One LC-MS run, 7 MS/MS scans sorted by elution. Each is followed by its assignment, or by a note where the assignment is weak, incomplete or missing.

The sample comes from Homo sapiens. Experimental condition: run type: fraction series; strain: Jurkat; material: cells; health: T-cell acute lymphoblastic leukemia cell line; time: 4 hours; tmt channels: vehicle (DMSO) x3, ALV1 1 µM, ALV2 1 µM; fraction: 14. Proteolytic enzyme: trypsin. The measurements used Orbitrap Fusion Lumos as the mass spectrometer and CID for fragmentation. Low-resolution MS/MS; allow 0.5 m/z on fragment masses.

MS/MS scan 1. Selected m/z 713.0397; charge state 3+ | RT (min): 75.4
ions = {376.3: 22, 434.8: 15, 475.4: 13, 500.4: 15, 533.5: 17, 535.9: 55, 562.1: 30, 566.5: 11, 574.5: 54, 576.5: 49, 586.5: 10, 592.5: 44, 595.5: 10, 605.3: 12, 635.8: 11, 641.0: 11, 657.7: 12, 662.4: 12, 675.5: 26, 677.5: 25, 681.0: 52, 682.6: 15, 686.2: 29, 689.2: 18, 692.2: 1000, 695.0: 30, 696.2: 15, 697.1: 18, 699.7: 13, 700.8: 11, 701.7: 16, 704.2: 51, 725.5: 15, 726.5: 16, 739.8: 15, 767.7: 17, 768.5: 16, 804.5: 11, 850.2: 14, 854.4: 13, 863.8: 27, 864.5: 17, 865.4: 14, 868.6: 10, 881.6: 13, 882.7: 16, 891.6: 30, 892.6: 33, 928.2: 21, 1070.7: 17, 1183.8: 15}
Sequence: unassigned
Neutral mass: 2136.097 Da

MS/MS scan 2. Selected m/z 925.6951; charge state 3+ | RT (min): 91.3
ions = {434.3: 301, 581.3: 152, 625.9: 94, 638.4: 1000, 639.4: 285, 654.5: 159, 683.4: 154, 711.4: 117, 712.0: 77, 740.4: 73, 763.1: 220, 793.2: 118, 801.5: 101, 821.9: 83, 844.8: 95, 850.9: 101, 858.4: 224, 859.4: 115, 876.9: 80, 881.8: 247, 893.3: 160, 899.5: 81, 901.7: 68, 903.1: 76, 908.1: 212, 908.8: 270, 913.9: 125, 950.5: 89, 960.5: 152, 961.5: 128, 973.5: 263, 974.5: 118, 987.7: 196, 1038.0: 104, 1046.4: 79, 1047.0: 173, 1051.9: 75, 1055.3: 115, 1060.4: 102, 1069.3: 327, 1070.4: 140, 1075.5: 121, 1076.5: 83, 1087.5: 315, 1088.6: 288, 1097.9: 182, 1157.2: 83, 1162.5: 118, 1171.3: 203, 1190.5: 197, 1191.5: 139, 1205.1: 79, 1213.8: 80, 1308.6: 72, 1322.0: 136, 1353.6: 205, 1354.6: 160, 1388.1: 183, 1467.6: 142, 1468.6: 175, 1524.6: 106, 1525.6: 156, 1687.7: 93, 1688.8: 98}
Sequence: unknown
Neutral mass: 2774.063 Da

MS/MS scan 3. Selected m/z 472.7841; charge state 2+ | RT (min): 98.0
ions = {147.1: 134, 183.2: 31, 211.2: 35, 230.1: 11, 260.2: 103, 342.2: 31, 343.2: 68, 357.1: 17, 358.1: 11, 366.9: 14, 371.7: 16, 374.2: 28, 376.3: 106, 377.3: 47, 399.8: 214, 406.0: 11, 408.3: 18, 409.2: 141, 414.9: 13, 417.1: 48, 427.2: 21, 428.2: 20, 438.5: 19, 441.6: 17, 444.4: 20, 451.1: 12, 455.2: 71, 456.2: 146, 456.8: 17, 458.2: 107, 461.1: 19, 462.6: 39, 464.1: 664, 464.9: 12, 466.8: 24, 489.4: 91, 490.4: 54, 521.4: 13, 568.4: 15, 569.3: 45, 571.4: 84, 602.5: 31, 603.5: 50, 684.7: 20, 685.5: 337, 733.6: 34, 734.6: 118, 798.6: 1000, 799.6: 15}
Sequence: none found
Neutral mass: 943.554 Da

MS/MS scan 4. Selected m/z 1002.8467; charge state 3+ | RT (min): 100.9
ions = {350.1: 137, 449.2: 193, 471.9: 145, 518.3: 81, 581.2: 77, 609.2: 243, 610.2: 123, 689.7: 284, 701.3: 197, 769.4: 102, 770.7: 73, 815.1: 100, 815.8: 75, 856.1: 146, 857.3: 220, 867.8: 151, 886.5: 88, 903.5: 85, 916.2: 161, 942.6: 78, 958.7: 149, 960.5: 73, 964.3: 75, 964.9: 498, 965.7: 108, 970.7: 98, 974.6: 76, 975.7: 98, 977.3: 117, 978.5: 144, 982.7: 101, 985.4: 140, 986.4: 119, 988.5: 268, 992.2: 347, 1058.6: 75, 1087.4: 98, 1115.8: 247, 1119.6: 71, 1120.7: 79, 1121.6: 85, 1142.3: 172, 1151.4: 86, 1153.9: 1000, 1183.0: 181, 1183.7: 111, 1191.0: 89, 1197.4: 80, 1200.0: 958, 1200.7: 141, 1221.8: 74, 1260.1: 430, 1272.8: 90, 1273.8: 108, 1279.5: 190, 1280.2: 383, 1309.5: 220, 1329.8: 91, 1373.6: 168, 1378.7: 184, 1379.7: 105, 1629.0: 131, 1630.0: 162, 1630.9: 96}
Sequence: none found
Neutral mass: 3005.518 Da

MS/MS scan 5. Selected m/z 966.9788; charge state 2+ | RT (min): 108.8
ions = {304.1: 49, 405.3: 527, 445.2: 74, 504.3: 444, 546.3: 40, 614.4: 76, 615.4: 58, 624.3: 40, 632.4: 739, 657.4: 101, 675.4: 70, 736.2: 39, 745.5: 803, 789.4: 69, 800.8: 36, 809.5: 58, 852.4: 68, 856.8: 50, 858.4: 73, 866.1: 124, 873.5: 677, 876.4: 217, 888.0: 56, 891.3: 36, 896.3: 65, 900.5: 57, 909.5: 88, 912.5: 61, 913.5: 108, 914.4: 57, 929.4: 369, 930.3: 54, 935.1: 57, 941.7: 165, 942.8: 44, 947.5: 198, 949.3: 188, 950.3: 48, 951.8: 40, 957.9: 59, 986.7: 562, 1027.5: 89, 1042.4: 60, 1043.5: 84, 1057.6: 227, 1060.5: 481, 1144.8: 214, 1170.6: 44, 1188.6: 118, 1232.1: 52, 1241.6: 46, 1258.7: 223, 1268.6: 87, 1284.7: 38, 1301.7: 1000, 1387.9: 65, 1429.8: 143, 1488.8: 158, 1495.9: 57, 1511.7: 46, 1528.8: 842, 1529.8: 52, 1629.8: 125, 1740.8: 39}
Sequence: no confident match
Neutral mass: 1931.943 Da

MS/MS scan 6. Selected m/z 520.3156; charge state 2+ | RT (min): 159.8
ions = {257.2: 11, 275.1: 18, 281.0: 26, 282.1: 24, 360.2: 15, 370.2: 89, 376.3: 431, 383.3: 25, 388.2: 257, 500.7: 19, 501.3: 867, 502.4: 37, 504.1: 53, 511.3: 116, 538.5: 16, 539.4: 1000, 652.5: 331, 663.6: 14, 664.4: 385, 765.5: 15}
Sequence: none found
Neutral mass: 1038.617 Da

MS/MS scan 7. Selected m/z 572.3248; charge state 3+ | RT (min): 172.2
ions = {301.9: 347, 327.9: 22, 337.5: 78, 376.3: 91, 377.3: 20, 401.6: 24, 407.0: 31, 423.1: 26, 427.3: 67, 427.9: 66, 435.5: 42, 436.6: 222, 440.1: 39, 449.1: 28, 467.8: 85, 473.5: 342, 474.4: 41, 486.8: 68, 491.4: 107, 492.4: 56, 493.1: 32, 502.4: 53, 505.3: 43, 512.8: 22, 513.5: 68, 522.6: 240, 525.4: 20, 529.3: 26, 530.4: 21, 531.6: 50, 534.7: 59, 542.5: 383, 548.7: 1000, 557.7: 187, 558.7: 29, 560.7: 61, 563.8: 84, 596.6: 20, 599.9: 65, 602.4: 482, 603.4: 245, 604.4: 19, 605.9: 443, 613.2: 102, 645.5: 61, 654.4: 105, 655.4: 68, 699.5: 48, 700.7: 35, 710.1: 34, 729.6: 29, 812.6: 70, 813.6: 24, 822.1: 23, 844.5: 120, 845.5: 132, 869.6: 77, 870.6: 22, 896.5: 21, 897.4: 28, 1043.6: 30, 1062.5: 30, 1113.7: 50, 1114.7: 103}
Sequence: unidentified
Neutral mass: 1713.953 Da